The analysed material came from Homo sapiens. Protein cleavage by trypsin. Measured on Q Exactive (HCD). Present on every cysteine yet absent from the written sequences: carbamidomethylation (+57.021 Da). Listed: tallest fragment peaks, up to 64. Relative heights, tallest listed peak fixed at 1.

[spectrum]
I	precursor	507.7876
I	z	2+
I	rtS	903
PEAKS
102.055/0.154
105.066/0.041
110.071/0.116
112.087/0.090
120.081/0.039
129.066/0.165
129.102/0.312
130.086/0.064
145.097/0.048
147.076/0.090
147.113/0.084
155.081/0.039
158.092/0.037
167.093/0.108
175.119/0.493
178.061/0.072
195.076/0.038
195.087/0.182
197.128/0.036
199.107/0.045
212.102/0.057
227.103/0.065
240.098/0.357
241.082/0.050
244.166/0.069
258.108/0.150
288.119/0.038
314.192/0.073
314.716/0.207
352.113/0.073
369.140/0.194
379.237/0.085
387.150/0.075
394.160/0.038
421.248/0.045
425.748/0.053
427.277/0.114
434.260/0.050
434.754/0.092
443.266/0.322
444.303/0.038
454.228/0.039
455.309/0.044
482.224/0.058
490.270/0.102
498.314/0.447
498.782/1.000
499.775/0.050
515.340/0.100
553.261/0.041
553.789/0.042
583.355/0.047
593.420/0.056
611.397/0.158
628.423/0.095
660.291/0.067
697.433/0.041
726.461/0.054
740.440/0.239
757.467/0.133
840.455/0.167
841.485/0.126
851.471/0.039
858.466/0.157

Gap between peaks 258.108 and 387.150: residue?
The distance between the peaks is 129.042, which fits the residue mass of glutamate (E), 129.043.

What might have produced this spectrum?
EQEIALRR - confident, 99%

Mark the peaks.
498.782 = precursor-18^2; 175.119 = y(1); 498.314 = y(4)-17; 240.098 = b(2)-18; 443.266 = y(7)^2; 740.440 = y(6)-17; 314.716 = y(5)^2; 369.140 = b(3)-18; 840.455 = b(7); 611.397 = y(5)-17; 102.055 = a(1); 258.108 = b(2); 757.467 = y(6); 427.277 = y(3)-17; 515.340 = y(4); 628.423 = y(5); 434.754 = y(7)-17^2; 112.087 = imm(R-17); 379.237 = y(6)^2; 387.150 = b(3); 314.192 = y(2)-17; 482.224 = b(4)-18; 241.082 = b(2)-17; 434.260 = y(7)-18^2; 553.261 = b(5)-18; 444.303 = y(3); 158.092 = y(1)-17

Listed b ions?
b2, b3 and b7.

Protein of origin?
GRB10-interacting GYF protein 2 (GIGYF2, Q6Y7W6), residues 799 to 806.

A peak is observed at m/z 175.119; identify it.
Identity of m/z 175.119: y(1) - the last residue (R), charge 1+.